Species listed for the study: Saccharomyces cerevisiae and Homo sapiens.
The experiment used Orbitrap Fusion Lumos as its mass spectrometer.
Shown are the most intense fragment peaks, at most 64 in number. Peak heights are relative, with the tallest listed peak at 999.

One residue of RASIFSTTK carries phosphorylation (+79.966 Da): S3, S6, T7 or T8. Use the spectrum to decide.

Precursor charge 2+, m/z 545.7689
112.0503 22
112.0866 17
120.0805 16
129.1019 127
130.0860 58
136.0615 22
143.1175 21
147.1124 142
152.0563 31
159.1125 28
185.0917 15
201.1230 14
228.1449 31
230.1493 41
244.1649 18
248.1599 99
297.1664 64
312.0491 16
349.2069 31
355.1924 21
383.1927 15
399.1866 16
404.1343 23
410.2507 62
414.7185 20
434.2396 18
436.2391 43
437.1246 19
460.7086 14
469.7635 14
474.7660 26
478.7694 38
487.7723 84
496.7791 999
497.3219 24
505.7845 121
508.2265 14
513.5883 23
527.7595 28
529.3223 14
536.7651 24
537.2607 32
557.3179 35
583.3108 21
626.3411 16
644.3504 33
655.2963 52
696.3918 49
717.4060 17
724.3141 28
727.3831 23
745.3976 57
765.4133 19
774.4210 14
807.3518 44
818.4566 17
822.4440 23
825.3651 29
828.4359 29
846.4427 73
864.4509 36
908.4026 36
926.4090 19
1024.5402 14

S3 accounts for y(4) at 436.2391, b(5) at 655.2963 and y(6) at 696.3918, which S6 cannot do. Ion evidence (y(4) at 436.2391, b(5) at 655.2963 and y(6) at 696.3918) fits S3, not T7. Compatible with y(2) at 248.1599, b(5) at 655.2963 and y(6) at 696.3918: S3. Not compatible: T8. Modified at S3: RAS(+79.97)IFSTTK.

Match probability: 99%
Peaks accounted for:
- immonium R-NH3, 112.0866
- immonium F, 120.0805
- y(1)-H2O, 129.1019
- y(1)-NH3, 130.0860
- y(1), 147.1124
- b(2), 228.1449
- y(2)-H2O, 230.1493
- y(2), 248.1599
- b(3)-H3PO4, 297.1664
- y(3), 349.2069
- b(4)-H3PO4, 410.2507
- y(4), 436.2391
- precursor-H3PO4²⁺, 496.7791
- b(4), 508.2265
- precursor-H2O²⁺, 536.7651
- precursor-H2O²⁺ M+1, 537.2607
- b(5)-H3PO4, 557.3179
- y(5), 583.3108
- b(6)-H3PO4, 644.3504
- b(5), 655.2963
- y(6), 696.3918
- b(6)-H2O, 724.3141
- b(7)-H3PO4, 745.3976
- y(7)-H3PO4, 765.4133
- b(7)-H2O, 825.3651
- b(8)-H3PO4, 846.4427
- b(8)-H2O, 926.4090